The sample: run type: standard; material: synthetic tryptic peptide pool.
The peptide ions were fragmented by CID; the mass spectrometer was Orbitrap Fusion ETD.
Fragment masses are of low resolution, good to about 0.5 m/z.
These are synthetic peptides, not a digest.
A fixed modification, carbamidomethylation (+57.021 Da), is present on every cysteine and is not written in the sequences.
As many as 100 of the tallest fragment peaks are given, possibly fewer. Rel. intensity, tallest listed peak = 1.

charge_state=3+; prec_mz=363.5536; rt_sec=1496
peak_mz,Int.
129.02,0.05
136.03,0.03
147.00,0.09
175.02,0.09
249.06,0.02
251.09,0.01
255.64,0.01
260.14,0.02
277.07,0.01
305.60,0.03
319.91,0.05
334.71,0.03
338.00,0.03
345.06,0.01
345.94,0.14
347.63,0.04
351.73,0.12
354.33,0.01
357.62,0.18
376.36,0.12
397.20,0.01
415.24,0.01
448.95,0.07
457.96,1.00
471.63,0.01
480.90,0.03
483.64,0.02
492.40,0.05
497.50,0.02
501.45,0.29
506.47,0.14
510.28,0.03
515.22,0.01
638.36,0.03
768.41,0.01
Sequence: SSYLKIHLK (99%)
Modified residues: none
Molecular formula: C51H85N13O13
Theoretical neutral mass: 1087.6390 Da
Precursor error: -0.0 ppm
Observed mass: 1087.639 Da
Order taken from the database: L8-K9
Ions assigned:
129.02  y1-H2O
136.03  imm. Y
147.00  y1 or a2
175.02  b2
260.14  y2
305.60  y7^3
319.91  y5^2
334.71  y8^3
338.00  b3
357.62  p-H2O^3
376.36  y6^2
397.20  y3
457.96  y7^2
492.40  y8-H2O^2
501.45  y8^2
510.28  y4
638.36  y5